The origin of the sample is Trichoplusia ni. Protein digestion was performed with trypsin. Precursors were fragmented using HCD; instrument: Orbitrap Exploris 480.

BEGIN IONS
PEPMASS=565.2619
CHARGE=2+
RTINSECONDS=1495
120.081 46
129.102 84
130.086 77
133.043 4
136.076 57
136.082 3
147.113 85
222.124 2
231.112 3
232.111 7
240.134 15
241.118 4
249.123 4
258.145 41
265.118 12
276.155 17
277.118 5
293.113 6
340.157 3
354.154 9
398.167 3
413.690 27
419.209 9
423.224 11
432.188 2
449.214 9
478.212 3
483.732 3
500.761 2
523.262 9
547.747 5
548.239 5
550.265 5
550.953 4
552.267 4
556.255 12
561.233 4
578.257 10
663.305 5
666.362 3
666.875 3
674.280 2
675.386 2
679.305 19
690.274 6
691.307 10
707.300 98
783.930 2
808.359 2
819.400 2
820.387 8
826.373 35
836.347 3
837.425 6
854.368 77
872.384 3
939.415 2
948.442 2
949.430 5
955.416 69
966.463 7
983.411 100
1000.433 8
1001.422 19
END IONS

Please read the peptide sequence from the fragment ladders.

The neutral mass of the precursor (m/z 565.2619, 2+) is 1128.509 Da.

Starting from water plus a proton (19.018), the y series reads from the C-terminus:
y1 147.113: +128.095 = K
y2 276.155: +129.042 = E
y3 423.224: +147.069 = F
y4 552.267: +129.043 = E
Spacing between the final y ion and MH+: 577.25 = a gap, not read here

Start at 1.007 (a proton) and follow the b series from the N-terminus:
b2 293.113: +292.106 = perhaps E + Y (order unknown)
b3 449.214: +156.101 = R
b4 578.257: +129.043 = E
b5 707.300: +129.043 = E
b6 854.368: +147.068 = F
b7 983.411: +129.043 = E
Taking water and the last b ion from MH+ leaves 128.09 = K

Result: <292.106>REEFEK, incomplete where a mass is shown.

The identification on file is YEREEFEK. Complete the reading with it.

YE weighs 292.106, for the gap of 292.106.
Whole peptide: calculated 1128.509 Da, measured 1128.509.

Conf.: confident
What each peak is:
120.081  imm(F)
129.102  y1-H2O
130.086  y1-NH3
136.076  imm(Y)
147.113  y1
249.123  internal EF-CO
258.145  y2-H2O
265.118  a2
276.155  y2
277.118  internal EF
293.113  b2
354.154  b5++
419.209  y6++
423.224  y3
432.188  b3-NH3
449.214  b3
483.732  y7++
550.265  a4
552.267  y4
556.255  parent-H2O++
561.233  b4-NH3
578.257  b4
663.305  y5-H2O
679.305  a5
690.274  b5-NH3
707.300  b5
819.400  y6-H2O
820.387  y6-NH3
826.373  a6
854.368  b6
948.442  y7-H2O
949.430  y7-NH3
955.416  a7
983.411  b7